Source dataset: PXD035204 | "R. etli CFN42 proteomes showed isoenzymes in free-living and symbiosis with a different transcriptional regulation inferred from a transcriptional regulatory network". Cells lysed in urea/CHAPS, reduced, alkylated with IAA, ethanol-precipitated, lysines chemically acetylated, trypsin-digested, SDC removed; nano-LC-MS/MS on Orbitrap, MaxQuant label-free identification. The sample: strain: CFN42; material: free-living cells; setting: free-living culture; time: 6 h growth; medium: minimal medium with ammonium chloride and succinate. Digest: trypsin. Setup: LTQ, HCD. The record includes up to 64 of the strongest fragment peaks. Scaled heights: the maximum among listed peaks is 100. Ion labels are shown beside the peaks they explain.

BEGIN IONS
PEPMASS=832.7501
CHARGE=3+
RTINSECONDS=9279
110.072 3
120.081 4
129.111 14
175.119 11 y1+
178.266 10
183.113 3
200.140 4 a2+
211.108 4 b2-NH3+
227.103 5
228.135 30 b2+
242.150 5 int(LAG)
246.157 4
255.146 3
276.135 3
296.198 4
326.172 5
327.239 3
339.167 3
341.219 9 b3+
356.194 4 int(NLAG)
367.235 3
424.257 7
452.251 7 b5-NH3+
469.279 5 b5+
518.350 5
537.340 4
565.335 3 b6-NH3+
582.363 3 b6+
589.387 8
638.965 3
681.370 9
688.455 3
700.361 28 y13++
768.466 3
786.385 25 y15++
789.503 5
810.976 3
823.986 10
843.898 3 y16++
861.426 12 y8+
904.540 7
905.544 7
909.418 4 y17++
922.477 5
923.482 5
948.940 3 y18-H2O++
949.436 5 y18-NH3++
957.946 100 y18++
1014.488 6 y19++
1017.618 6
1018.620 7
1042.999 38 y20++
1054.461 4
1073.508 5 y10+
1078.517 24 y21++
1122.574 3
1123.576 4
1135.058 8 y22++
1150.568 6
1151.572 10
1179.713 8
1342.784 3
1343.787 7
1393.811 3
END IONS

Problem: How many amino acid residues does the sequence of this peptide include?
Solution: Number of residues: 24.

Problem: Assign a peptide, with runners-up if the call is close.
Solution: LNLAGLPMDGDGIRPDALAAAC(+57.02)ER, probability 99%

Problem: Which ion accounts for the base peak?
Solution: The ion at m/z 957.946 is y18++, corresponding to the last 18 residues (PMDGDGIRPDALAAACER), charge 2+.